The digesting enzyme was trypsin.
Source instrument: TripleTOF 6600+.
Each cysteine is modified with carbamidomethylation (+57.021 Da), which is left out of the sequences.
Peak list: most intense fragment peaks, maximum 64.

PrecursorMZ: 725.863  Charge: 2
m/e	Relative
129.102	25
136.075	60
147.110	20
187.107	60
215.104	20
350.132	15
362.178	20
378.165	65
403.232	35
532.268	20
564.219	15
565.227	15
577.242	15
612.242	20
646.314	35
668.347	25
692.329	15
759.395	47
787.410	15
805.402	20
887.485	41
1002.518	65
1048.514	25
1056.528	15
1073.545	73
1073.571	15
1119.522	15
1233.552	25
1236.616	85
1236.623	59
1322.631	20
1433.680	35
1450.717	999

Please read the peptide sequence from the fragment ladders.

Precursor neutral mass is 1449.711 Da (m/z 725.863, charge state 2+).

For the y series, read from the C-terminus and start from water plus a proton (19.018):
y1 147.110: +128.092 = K
y ion 403.232: +256.122 = maybe Q + Q
y ion 532.268: +129.036 = E
y ion 646.314: +114.046 = N
y ion 759.395: +113.081 = L/I
y ion 887.485: +128.090 = K
y ion 1002.518: +115.033 = D
y ion 1073.571: +71.053 = A
y ion 1236.623: +163.052 = Y
Difference between MH+ and the last y ion: 214.10 = a gap, perhaps D + V

From the N-terminus, the b series, with one proton (1.007) as its origin:
b2 215.104: +214.097 = a gap, perhaps D + V
b3 378.165: +163.061 = Y
b5 564.219: +186.054 = a gap, perhaps A + D, or E + G
b6 692.329: +128.110 = K
b7 805.402: +113.073 = L/I
b ion 1119.522: +314.120 = a gap, perhaps Q + W
b ion 1233.552: +114.030 = N
Final b -> MH+ less water: 199.16 = residues left unassigned

Between the cleavages of b 1119.522 and y 403.232, by the precursor mass: 71.03 = A
Between the cleavages of b 1233.552 and y 147.110, by the precursor mass: 71.06 = A

These singly charged ions give only part of the sequence: {214.097}YADKLNEANAK. L is written for L/I.

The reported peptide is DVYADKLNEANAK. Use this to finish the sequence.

214.097: DV, 214.095 by calculation
Peptide mass: 1449.710 Da (calculated).

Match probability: 99%
Identified fragments:
129.102: y1-H2O
136.075: immonium Y
147.110: y1
187.107: a2
215.104: b2
350.132: int(YAD)
378.165: b3
403.232: y4
532.268: y5
564.219: b5
646.314: y6
668.347: y12^2+
692.329: b6
759.395: y7
787.410: b7-H2O
805.402: b7
887.485: y8
1002.518: y9
1048.514: b9
1056.528: y10-NH3
1073.571: y10
1119.522: b10
1233.552: b11
1236.623: y11
1450.717: precursor